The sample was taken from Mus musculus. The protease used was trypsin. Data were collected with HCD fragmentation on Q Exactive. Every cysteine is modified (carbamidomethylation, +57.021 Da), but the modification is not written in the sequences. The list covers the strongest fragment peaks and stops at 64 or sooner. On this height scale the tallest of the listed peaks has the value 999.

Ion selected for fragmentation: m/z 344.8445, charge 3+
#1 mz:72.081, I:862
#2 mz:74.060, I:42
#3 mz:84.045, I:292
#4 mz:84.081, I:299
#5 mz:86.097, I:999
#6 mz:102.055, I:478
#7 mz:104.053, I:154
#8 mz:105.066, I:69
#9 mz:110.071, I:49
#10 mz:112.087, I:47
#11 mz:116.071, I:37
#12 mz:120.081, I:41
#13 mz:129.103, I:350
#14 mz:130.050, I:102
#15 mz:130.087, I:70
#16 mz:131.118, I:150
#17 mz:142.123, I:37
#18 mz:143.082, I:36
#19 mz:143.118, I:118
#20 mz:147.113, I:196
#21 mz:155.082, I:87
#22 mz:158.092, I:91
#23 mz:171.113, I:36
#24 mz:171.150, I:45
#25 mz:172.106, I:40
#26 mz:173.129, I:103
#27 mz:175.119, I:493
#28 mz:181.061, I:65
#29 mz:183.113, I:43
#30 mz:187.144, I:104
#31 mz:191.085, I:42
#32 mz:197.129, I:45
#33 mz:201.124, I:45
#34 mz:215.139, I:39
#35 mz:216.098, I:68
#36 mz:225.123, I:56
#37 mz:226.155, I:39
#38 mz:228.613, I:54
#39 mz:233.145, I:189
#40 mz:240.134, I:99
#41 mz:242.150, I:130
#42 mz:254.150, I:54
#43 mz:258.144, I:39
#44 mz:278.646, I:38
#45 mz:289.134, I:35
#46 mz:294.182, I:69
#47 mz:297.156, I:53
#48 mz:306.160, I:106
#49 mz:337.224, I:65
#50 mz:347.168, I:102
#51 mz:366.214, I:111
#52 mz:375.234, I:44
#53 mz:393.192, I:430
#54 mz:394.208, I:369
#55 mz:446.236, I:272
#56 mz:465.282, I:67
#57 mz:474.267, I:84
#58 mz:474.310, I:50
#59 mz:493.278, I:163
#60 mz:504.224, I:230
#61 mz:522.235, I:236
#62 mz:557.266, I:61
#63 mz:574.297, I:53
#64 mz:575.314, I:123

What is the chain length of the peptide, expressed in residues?
Number of residues: 9.

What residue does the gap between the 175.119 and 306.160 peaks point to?
The residue matching the gap of 131.041 is methionine (M), residue mass 131.040.

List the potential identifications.
EKPGVESMR
Confidence in the match: very strong, 99%
Competing matches: -

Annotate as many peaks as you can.
72.081: imm V | 84.045: imm E-H2O | 84.081: imm K-NH3 | 102.055: a1 | 104.053: imm M | 112.087: imm R-NH3 | 155.082: internal PG | 158.092: y1-NH3 | 175.119: y1 | 226.155: internal KP | 240.134: b2-H2O | 254.150: internal PGV | 258.144: b2 | 289.134: y2-NH3 | 306.160: y2 | 393.192: y3 | 394.208: b4-H2O | 493.278: b5-H2O | 504.224: y4-H2O | 522.235: y4

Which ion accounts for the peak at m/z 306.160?
The signal at m/z 306.160 corresponds to y2, namely the last 2 residues (MR), charge 1+.